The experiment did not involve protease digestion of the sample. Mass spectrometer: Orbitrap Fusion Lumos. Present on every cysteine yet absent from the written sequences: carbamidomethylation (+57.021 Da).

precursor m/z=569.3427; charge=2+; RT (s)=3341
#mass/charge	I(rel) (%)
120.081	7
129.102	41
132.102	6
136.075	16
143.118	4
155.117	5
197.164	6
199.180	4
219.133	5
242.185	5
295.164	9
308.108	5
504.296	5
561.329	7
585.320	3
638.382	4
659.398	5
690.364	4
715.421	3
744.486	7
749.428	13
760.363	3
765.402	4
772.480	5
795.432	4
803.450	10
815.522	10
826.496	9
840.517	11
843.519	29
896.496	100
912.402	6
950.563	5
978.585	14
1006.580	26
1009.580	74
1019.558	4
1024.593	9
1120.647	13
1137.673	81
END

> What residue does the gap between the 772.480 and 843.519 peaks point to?
Here the gap is 71.039, a match for alanine (A) with its residue mass of 71.037.

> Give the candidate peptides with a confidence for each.
KLFNRIAYL
How sure: confident, 99%

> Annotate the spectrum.
120.081 -> Imm-F, 132.102 -> y1, 136.075 -> Imm-Y, 242.185 -> b2, 295.164 -> y2, 659.398 -> b5, 744.486 -> a6, 749.428 -> y6, 772.480 -> b6, 815.522 -> a7, 826.496 -> b7-NH3, 843.519 -> b7, 896.496 -> y7, 978.585 -> a8, 1006.580 -> b8, 1009.580 -> y8, 1137.673 -> parent

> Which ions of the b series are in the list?
b2, b5, b6, b7 and b8.

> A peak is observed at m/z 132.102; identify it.
m/z 132.102 corresponds to y1, i.e. the last residue (L), charge 1+.

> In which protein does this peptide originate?
Zinc finger protein 766 (ZNF766, Q5HY98, Homo sapiens), residues 250 to 258.